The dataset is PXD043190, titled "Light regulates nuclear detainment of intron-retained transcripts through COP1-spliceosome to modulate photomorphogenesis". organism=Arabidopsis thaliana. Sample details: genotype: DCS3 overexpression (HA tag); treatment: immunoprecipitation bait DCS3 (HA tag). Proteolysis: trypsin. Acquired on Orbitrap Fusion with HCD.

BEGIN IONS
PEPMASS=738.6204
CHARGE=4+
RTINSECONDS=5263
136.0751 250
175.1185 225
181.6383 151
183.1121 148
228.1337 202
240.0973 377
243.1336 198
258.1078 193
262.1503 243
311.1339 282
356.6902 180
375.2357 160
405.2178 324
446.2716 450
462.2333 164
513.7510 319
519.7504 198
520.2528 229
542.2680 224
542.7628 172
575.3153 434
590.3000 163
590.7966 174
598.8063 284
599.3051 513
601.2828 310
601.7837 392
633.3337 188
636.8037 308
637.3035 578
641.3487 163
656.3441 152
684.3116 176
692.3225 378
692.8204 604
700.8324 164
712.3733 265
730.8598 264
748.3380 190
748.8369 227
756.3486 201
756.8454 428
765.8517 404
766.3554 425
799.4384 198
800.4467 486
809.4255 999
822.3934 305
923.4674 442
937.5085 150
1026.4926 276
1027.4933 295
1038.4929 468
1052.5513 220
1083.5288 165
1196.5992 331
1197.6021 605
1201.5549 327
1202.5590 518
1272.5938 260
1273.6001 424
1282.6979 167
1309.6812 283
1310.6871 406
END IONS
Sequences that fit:
1. LNQQQREELGLIEQAYDNPHEALSR (confidence 0.99)
Chemical formula: C125H199N39O44
Share of listed intensity explained: 62%
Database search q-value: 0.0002
Precursor neutral mass: 2950.452 Da
Peak identities:
136.0751  Imm-Y
175.1185  y1
228.1337  b2
240.0973  EQ-H2O internal
243.1336  EL internal
258.1078  EQ internal
262.1503  y2
356.6902  y6++
375.2357  y3
405.2178  y7++
446.2716  y4
462.2333  y8++
513.7510  b8++
519.7504  y9++
520.2528  y9++ 13C
542.2680  QQRE internal
575.3153  y5
598.8063  b10++
601.2828  y10++
601.7837  y10++ 13C
636.8037  y11++
692.3225  y12-NH3++
692.8204  y12-NH3++ 13C
700.8324  y12++
712.3733  y6
756.3486  y13-H2O++
756.8454  y13-NH3++
809.4255  y7
923.4674  y8
1026.4926  b8
1027.4933  b8 13C
1038.4929  y9
1083.5288  y19-H2O++
1196.5992  b10
1201.5549  y10
1272.5938  y11
1309.6812  b11
1310.6871  b11 13C